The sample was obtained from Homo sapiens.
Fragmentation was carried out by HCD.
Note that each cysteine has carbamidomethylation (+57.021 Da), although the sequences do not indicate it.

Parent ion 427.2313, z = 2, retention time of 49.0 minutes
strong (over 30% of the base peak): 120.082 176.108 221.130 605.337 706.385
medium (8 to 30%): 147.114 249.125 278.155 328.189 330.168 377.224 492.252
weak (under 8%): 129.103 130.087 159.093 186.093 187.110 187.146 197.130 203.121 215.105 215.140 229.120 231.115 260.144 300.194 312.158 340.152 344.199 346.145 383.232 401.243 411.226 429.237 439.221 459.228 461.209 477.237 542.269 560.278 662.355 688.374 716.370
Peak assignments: 147.114 y(1) +K, 278.155 y(2) +M, 377.224 y(3) +V, 492.252 y(4) +D, 605.337 y(5) +L, 706.385 y(6) +T, 249.125 b(2) +FT, 477.237 b(4) +LD, 129.103 y(1)-H2O, 130.087 y(1)-NH3, 260.144 y(2)-H2O, 688.374 y(6)-H2O, 231.115 b(2)-H2O, 344.199 b(3)-H2O, 459.228 b(4)-H2O, 221.130 a(2), 187.110 internal DV-CO, 187.146 internal TL-CO, 197.130 internal TL-H2O, 215.105 internal DV, 215.140 internal TL, 229.120 internal LD, 312.158 internal TLD-H2O, 328.189 internal LDV, 330.168 internal TLD, 346.145 internal DVM, 429.237 internal TLDV, 120.082 imm. F
What it could be:
1. FTLDVMK: 99%
Modified residues: none | Molecular formula: C39H64N8O11S | Theoretical neutral mass: 852.4415 Da | Precursor error: +7.6 ppm | Species: Homo sapiens | Neutral mass: 852.448 Da